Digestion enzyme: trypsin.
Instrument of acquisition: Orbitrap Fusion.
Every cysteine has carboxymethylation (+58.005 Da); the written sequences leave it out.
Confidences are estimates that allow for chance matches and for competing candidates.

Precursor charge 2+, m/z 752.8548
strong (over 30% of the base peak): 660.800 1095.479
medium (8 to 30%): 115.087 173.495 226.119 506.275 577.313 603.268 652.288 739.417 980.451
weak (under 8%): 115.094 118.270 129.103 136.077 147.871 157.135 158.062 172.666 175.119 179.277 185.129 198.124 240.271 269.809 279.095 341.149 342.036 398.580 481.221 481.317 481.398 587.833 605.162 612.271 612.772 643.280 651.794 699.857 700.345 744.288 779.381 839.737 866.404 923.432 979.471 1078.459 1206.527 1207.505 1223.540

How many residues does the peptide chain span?
15 residues in total.

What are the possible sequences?
#1 LAPQN[+0.9840]GGSSDAPAYR, very strong, 99%

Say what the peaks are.
136.077 is immonium Y | 157.135 is a2 | 175.119 is y1 | 185.129 is b2 | 198.124 is internal PQ-CO | 226.119 is internal PQ | 341.149 is internal PQN[+0.9840] | 506.275 is y4 | 577.313 is y5 | 603.268 is y12-H2O^2+ | 612.271 is y12^2+ | 612.772 is y12^2+ 13C | 651.794 is y13-H2O^2+ | 652.288 is y13-NH3^2+ | 660.800 is y13^2+ | 779.381 is y7 | 866.404 is y8 | 923.432 is y9 | 980.451 is y10 | 1078.459 is y11-NH3 | 1095.479 is y11 | 1206.527 is y12-NH3 | 1223.540 is y12